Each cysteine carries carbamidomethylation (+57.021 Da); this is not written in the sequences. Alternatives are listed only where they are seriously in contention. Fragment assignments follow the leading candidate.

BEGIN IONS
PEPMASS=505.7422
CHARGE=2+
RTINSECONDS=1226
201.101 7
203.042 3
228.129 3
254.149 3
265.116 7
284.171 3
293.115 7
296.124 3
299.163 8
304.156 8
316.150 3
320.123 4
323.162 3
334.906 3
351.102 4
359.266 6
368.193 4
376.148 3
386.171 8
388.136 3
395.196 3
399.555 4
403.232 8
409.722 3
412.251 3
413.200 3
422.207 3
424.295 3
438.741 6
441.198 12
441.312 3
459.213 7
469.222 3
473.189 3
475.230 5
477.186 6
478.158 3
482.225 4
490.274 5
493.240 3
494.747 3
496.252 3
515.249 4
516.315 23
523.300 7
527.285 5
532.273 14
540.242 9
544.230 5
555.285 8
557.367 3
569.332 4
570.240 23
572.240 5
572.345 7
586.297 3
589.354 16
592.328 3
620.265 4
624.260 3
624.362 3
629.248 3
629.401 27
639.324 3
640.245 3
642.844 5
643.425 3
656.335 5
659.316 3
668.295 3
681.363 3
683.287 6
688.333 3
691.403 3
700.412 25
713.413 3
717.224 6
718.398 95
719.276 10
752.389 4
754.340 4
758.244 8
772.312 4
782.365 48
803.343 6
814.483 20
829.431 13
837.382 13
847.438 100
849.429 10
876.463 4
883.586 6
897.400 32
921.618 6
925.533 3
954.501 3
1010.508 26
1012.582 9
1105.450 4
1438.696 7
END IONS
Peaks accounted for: 304.16 [y(2)], 316.15 [b(3)], 515.25 [y(4)-NH3], 532.27 [y(4)], 782.37 [y(6)], 897.40 [y(7)]
Top hit: IDSYIDER (0.90)
Mods: none | Chemical formula: C43H67N11O17 | Calculated mass: 1009.4716 Da | Mass error: -1.8 ppm | Intensity explained: 12% | Backbone bonds with an ion: 5 of 7 | Precursor neutral mass: 1009.470 Da | Order not shown by the fragments: I5-D6, E7-R8

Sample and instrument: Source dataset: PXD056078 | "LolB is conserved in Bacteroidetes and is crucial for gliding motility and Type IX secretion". Species of origin: Flavobacterium johnsoniae. Proteolytic enzyme: trypsin. Instrument for these spectra: timsTOF Pro.